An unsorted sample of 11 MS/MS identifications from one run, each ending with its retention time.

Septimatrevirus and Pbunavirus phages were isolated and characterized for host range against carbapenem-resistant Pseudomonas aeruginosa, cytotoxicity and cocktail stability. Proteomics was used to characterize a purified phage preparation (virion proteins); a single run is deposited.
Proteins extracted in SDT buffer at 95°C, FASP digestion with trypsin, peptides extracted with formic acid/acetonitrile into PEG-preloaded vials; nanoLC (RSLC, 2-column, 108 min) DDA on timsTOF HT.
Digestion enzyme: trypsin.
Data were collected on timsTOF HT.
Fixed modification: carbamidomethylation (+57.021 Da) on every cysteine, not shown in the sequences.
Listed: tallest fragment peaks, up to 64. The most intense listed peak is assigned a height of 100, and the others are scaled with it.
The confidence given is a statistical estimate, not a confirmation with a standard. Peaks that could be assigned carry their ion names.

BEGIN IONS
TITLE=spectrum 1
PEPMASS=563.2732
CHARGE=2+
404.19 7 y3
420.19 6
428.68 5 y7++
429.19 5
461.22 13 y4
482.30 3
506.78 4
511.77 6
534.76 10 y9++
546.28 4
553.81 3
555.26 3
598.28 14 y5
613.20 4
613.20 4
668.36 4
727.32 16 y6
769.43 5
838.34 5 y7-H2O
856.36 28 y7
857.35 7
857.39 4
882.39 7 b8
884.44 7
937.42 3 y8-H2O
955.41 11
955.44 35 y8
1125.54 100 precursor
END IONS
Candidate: GLVEEHGCPK (99%)
Elution time: 26.6 minutes

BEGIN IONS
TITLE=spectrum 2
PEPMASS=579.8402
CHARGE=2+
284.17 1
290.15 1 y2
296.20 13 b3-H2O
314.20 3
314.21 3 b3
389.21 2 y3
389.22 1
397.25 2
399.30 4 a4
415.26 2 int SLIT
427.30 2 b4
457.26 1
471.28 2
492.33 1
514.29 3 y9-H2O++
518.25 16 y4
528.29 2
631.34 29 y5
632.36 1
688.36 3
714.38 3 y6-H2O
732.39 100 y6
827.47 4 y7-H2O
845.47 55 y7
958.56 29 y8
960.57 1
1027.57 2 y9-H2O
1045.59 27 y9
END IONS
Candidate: ISLITLEVDR (99%)
Elution time: 73.8 minutes

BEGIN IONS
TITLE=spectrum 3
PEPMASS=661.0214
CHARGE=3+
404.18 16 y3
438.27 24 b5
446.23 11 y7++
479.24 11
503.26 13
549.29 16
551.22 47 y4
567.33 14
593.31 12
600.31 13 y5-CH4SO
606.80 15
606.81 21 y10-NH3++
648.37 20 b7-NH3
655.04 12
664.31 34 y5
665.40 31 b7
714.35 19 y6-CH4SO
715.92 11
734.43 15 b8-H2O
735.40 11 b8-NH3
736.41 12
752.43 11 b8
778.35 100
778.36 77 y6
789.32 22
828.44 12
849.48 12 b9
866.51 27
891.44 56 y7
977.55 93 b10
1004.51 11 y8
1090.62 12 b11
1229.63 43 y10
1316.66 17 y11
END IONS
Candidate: VGPALNLSPQLINLM[+15.9949]NDR (99%)
Elution time: 86.1 minutes

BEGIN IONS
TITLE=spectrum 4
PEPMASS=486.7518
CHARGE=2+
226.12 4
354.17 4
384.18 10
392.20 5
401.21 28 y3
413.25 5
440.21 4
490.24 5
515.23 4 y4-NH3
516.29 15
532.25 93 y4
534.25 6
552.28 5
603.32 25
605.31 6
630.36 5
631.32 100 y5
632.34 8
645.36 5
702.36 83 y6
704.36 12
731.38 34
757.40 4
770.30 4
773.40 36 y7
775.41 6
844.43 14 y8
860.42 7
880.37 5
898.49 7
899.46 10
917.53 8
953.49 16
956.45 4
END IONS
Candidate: GAAAAVMPER (99%)
Elution time: 35.9 minutes

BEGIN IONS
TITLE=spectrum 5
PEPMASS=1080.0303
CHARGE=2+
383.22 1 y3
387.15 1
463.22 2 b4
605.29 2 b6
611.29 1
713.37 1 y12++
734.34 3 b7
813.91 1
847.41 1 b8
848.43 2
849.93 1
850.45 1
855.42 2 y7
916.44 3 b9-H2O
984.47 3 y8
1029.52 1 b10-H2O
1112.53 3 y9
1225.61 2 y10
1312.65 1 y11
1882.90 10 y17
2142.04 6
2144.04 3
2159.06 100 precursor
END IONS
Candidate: YIADAAEISIQEMLNNAHR (99%)
Elution time: 84.1 minutes

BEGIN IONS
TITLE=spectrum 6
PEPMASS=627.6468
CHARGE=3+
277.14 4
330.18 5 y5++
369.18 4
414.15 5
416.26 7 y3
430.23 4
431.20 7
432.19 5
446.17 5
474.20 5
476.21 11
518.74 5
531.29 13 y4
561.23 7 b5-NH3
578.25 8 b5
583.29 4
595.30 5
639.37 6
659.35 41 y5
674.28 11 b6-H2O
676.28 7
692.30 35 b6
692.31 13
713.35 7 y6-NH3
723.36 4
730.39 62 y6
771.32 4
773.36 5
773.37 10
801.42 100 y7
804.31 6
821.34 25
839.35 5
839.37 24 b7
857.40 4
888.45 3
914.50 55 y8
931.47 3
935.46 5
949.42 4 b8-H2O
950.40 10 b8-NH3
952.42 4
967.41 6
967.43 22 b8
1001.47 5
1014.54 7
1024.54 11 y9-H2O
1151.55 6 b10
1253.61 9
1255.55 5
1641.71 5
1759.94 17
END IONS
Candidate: QQGYTNFQIAAQDLQR (99%)
Elution time: 64.2 minutes

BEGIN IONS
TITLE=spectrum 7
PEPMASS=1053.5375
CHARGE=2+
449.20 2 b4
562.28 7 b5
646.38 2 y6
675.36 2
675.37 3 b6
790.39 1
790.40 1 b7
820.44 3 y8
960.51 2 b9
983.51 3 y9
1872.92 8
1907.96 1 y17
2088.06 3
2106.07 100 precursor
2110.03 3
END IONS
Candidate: TPSYLIDGLYYSSSDLALK (99%)
Elution time: 87.1 minutes

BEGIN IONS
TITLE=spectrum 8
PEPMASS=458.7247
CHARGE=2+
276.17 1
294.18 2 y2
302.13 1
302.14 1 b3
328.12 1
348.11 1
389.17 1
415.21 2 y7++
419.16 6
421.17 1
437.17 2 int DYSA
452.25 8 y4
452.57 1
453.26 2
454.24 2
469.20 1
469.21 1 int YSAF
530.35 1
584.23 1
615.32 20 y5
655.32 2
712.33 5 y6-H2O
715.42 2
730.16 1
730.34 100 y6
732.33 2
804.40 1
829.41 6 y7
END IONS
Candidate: SVDYSAFK (99%)
Elution time: 44.1 minutes

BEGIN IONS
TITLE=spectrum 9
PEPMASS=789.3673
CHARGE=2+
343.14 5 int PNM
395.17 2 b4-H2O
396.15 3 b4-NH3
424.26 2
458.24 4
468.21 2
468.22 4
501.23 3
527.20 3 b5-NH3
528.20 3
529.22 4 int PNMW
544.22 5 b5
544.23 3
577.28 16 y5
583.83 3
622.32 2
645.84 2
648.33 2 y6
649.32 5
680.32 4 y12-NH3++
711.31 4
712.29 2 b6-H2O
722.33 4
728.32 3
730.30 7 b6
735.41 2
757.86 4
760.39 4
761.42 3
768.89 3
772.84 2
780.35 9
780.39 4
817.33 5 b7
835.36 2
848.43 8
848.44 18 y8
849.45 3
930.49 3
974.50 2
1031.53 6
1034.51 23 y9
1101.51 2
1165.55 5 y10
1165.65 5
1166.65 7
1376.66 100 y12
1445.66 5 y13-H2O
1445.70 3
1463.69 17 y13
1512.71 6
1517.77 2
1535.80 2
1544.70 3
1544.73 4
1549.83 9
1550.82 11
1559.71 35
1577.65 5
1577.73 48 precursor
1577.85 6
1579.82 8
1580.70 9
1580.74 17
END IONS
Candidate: NSPNMWSLASVDEK (99%)
Elution time: 67.5 minutes

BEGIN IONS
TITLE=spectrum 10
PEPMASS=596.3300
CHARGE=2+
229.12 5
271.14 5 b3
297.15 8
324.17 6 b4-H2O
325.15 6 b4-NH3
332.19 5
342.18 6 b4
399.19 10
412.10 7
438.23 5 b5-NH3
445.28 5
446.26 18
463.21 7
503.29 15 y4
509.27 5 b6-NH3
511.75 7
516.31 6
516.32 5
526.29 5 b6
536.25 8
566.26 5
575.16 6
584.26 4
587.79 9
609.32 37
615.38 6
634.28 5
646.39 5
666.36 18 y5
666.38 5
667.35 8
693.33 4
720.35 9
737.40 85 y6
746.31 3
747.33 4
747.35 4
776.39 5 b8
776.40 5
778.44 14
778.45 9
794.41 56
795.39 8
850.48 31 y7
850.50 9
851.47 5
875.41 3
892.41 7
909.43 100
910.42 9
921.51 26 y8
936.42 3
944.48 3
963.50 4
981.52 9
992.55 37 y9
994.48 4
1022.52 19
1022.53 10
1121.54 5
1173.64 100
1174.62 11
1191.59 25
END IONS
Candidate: QAAAIAYSIQR (99%)
Elution time: 48.8 minutes

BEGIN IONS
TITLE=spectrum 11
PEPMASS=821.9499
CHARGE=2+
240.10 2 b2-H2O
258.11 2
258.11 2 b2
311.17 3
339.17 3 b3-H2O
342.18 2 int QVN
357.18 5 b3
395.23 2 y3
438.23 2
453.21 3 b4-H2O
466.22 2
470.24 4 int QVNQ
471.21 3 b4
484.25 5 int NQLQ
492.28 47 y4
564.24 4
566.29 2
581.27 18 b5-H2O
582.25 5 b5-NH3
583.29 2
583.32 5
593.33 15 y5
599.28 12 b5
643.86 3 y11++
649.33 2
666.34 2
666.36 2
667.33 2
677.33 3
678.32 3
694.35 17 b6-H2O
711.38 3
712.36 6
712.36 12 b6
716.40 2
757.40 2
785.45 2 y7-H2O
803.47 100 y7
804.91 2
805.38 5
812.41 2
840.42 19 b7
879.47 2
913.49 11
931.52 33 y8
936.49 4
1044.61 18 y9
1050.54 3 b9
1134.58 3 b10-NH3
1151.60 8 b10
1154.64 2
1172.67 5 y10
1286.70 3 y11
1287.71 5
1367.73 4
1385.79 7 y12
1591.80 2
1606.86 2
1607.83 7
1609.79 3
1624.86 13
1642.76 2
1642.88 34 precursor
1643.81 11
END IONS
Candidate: EQVNQLQPLTPTFK (99%)
Elution time: 64.7 minutes